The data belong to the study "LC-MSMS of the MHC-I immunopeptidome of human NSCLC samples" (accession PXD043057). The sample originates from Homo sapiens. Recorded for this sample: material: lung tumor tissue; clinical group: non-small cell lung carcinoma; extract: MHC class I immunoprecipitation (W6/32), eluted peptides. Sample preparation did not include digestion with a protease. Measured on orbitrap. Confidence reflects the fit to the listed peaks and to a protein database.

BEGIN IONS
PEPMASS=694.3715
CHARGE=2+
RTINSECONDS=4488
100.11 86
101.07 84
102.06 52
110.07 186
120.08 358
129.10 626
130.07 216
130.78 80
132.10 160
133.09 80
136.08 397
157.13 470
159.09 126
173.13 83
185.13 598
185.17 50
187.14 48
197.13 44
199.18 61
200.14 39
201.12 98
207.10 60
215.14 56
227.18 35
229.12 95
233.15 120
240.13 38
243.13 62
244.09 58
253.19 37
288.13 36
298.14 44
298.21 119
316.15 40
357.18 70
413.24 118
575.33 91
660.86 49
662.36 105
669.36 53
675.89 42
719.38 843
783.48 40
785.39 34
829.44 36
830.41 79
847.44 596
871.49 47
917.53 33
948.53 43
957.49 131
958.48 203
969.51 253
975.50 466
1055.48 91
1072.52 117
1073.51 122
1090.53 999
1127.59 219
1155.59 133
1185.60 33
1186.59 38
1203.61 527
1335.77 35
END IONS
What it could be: {"ALLDQQGSRWTL": "very strong"}
PTMs: none
Calculated mass: 1386.7256 Da
Intensity explained: 69%
Bonds covered: 10 of 11
Protein: Solute carrier family 15 member 2 (SLC15A2, Q16348)
Protein positions: 314-325
Observed mass: 1386.728 Da
Order taken from the database: A1-L2
Fragment ions: y9 at 1090.53; y6 at 719.38; b2 at 185.13; y7 at 847.44; y10 at 1203.61; a2 at 157.13; y8 at 975.50; b9 at 969.51; y8-NH3 at 958.48; y1 at 132.10; b10 at 1155.59; y8-H2O at 957.49; imm. W at 159.09; y9-NH3 at 1073.51; y2 at 233.15; b3 at 298.21; b4 at 413.24; y9-H2O at 1072.52; y5 at 662.36; int. LD-CO at 201.12; int. LD at 229.12; y4 at 575.33; imm. Q at 101.07; y7-NH3 at 830.41; int. LDQ at 357.18; int. LL-CO at 199.18; int. DQ at 244.09; y2-H2O at 215.14; b6 at 669.36; y10-NH3 at 1186.59; int. WT at 288.13; y7-H2O at 829.44; int. LL at 227.18; y10-H2O at 1185.60